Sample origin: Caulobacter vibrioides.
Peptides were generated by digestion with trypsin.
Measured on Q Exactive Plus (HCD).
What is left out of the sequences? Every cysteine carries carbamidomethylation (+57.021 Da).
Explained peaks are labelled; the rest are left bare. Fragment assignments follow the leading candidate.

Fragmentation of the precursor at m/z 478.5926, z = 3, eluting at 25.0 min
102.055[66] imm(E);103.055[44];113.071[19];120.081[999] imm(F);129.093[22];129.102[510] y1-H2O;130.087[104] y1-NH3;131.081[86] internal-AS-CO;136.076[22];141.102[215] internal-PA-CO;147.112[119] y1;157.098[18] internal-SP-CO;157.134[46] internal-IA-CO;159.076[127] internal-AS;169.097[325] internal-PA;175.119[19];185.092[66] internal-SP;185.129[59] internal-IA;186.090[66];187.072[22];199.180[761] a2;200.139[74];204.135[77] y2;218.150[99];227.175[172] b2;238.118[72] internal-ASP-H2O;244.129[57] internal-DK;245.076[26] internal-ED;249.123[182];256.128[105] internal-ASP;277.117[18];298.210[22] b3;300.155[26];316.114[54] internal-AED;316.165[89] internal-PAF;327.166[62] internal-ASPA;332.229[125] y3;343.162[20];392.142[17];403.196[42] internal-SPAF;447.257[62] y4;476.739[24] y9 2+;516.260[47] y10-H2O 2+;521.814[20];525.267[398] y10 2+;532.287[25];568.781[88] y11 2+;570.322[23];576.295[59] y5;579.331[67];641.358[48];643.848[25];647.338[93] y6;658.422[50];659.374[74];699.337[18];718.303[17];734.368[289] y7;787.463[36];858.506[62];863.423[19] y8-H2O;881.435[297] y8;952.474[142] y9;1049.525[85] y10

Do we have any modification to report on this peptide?
No modification to report.

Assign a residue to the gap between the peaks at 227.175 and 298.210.
Taking the difference yields 71.035, in agreement with alanine (A), residue mass 71.037.

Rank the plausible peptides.
  LIASPAFSAEDKGK (almost certain)

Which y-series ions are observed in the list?
y1, y2, y3, y4, y5, y6, y7, y8, y9, y10 and y11.

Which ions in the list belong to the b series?
b2 and b3.

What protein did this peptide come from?
ATP synthase subunit delta (atpH, B8H5I3), residues 51 to 64.

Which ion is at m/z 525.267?
The ion y10 2+ accounts for m/z 525.267: the last 10 residues (PAFSAEDKGK), charge 2+.